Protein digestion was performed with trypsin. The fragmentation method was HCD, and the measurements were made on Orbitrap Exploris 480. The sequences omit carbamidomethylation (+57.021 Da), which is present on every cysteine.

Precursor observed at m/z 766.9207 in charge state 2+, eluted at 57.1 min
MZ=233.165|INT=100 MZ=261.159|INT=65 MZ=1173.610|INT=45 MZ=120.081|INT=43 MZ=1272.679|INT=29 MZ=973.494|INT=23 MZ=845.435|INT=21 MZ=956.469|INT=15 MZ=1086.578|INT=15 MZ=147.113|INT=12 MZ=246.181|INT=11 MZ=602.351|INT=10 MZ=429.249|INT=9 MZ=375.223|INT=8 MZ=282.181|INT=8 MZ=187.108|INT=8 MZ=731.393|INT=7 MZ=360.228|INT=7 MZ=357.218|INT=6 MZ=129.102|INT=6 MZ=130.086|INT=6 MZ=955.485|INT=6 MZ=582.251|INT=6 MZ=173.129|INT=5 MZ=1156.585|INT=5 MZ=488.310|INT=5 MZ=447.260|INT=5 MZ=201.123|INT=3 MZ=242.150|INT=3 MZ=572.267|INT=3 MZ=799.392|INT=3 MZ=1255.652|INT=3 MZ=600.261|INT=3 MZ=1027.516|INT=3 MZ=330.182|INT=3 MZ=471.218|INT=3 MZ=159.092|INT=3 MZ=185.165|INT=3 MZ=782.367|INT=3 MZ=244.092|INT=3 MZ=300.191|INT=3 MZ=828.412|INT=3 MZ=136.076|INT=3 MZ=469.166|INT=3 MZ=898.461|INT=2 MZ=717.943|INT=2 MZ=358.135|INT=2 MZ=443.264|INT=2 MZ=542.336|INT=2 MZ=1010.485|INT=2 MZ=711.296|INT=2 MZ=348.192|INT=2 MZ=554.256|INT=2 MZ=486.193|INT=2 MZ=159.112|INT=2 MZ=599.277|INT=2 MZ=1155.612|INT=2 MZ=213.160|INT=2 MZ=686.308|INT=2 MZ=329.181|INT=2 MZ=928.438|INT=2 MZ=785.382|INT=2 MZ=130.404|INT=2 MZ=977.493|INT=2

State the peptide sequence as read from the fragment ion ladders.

Precursor m/z 766.9207 at 2+ works out to 1531.827 Da neutral mass.

y series, C-terminal end first, starting from the mass of water plus a proton (19.018):
y1 147.113: +128.095 = K
y2 246.181: +99.068 = V
y3 375.223: +129.042 = E
y4 488.310: +113.087 = L/I
y5 602.351: +114.041 = N
y6 731.393: +129.042 = E
y7 845.435: +114.042 = N
y8 973.494: +128.059 = Q
y9 1086.578: +113.084 = L/I
y10 1173.610: +87.032 = S
y11 1272.679: +99.069 = V
The whole peptide (MH+) lies 260.16 above the last y ion, matching a gap that could be F + L/I

b ions: N-terminus first, starting mass one proton (1.007):
b2 261.159: +260.152 = a gap that could be F + L/I
b3 360.228: +99.069 = V
b4 447.260: +87.032 = S

What the steps support is {260.152}VSLQNENLEVK; they leave the rest open. Any L could be I.

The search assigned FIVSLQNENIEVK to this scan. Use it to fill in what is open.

FI weighs 260.152, for the gap of 260.152.
Total: 1531.825 Da calculated, 1531.827 Da from the precursor.

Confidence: high, 99%
What each peak is:
ion	m/z
F immonium	120.08
y1-H2O	129.10
y1-NH3	130.09
y1	147.11
int VS-CO	159.11
int SL-CO	173.13
int IV-CO	185.17
int VS	187.11
int SL	201.12
int IV	213.16
a2	233.17
int LQ	242.15
int NE	244.09
y2	246.18
b2	261.16
int IVS-H2O	282.18
int IVS	300.19
int SLQ	329.18
int NEN	358.14
b3	360.23
y3	375.22
b4-H2O	429.25
b4	447.26
int NENI	471.22
int QNEN	486.19
y4	488.31
b5-H2O	542.34
y5	602.35
y6	731.39
y7-NH3	828.41
y7	845.44
y8-H2O	955.49
y8-NH3	956.47
y8	973.49
b9-H2O	1027.52
y9	1086.58
y10-NH3	1156.59
y10	1173.61
y11-NH3	1255.65
y11	1272.68